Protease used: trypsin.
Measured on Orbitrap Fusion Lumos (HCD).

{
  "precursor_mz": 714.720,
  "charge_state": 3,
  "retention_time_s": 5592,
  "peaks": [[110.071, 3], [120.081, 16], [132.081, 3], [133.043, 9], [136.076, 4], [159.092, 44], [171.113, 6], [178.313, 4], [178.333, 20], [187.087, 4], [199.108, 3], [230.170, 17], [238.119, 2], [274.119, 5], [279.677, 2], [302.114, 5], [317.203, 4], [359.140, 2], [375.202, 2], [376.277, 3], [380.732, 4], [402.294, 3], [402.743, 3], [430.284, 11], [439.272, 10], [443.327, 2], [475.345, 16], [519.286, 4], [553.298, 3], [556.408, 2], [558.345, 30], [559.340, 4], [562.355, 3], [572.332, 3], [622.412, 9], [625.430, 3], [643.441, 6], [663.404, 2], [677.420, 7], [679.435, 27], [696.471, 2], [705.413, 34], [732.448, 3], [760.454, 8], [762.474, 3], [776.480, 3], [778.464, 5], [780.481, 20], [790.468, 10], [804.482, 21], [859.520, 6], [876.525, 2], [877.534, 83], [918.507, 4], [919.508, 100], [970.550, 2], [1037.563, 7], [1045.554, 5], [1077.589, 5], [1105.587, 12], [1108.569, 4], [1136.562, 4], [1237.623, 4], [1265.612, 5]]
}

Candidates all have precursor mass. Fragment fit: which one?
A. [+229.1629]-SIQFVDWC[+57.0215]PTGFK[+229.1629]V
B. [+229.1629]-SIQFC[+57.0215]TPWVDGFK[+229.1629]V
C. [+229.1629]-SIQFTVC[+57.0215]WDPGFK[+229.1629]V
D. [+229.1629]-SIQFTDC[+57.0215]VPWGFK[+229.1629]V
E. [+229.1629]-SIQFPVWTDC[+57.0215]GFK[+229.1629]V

Candidate A: [+229.1629]-SIQFVDWC[+57.0215]PTGFK[+229.1629]V.

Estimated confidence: 99%
Assignments: 120.081 Imm-F, 133.043 Imm-C(cam), 159.092 Imm-W, 171.113 internal PT-CO, 199.108 internal PT, 230.170 intact tag, 274.119 internal DW-CO, 302.114 internal DW, 317.203 b1, 359.140 internal C[+57.0215]PT, 375.202 internal QFV, 402.294 a2, 430.284 b2, 439.272 y6^2+, 475.345 y2, 519.286 y7^2+, 558.345 b3, 562.355 internal GFK[+229.1629], 622.412 y3, 663.404 internal TGFK[+229.1629], 677.420 a4, 679.435 y4, 705.413 b4, 760.454 internal PTGFK[+229.1629], 762.474 y5-H2O, 780.481 y5, 804.482 b5, 859.520 y6-H2O, 877.534 y6, 919.508 b6, 1037.563 y7, 1077.589 a7, 1105.587 b7, 1237.623 a8, 1265.612 b8